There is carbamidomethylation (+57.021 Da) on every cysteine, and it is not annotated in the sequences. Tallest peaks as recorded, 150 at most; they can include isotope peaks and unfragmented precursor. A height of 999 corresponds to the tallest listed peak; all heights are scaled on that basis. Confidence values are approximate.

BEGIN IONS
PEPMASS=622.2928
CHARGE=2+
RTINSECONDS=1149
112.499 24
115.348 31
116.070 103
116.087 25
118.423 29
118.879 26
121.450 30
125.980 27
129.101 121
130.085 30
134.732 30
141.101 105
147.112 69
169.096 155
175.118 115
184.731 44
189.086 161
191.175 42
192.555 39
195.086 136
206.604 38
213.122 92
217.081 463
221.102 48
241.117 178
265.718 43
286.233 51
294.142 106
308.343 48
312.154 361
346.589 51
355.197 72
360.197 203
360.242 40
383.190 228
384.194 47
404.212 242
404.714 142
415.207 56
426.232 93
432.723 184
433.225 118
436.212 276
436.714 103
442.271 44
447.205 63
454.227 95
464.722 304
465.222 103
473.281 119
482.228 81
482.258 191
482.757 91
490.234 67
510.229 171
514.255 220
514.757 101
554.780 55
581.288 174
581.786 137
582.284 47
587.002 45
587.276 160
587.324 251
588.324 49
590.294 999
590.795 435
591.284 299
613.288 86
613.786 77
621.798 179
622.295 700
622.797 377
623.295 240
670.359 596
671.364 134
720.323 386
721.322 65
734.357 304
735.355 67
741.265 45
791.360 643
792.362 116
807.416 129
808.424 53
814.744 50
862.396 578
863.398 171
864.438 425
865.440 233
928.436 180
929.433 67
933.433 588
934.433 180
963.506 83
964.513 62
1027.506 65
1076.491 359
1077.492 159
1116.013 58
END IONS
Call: SEVGHM[+15.9949]NLGAGR, secure, 99%
Elemental formula: C49H82N18O18S | Monoisotopic mass: 1242.5775 Da | Precursor mass error: -5.2 ppm | Explained intensity: 54% | Backbone bonds with an ion: 8 of 11 | Protein: 2,3-bisphosphoglycerate-independent phosphoglycerate mutase (gpmI, A5FJ26) | Residues: 61-72 | Observed mass: 1242.571 Da | Specificity: one end was not made by the enzyme | Order taken from the database: S1-E2, G9-G11
Ions assigned: y1 at 175.118, a2 at 189.086, b2 at 217.081, y4 at 360.197, y8-CH4SO^2 at 404.212, y8-CH4SO^2 iso1 at 404.714, y9-CH4SO^2 at 432.723, y9-CH4SO^2 iso1 at 433.225, y8^2 at 436.212, y8^2 iso1 at 436.714, y9^2 at 464.722, y9^2 iso1 at 465.222, y5 at 473.281, y10-CH4SO^2 at 482.258, y10-CH4SO^2 iso1 at 482.757, b5 at 510.229, y10^2 at 514.255, y10^2 iso1 at 514.757, y6 at 587.324, y6 iso1 at 588.324, precursor-CH4SO^2 at 590.294, precursor-CH4SO^2 iso1 at 590.795, precursor-H2O^2 at 613.288, precursor-H2O^2 iso1 at 613.786, precursor^2 at 622.295, precursor^2 iso1 at 622.797, precursor^2 iso2 at 623.295, y7-CH4SO at 670.359, y7-CH4SO iso1 at 671.364, y7 at 734.357, y7 iso1 at 735.355, y8-CH4SO at 807.416, y8-CH4SO iso1 at 808.424, y9-CH4SO at 864.438, y9-CH4SO iso1 at 865.440, y9 at 928.436, y9 iso1 at 929.433, y10-CH4SO at 963.506, y10-CH4SO iso1 at 964.513, y10 at 1027.506

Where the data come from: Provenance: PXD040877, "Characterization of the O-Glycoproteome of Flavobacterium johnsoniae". Material from Flavobacterium johnsoniae UW101 was analysed. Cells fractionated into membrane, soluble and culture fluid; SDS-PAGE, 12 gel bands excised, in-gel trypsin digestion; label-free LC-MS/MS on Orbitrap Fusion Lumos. Sample details: strain: UW101; material: soluble fraction; extract: SDS-PAGE gel bands, trypsin digest. Protease used: trypsin. Which instrument? Orbitrap Fusion Lumos.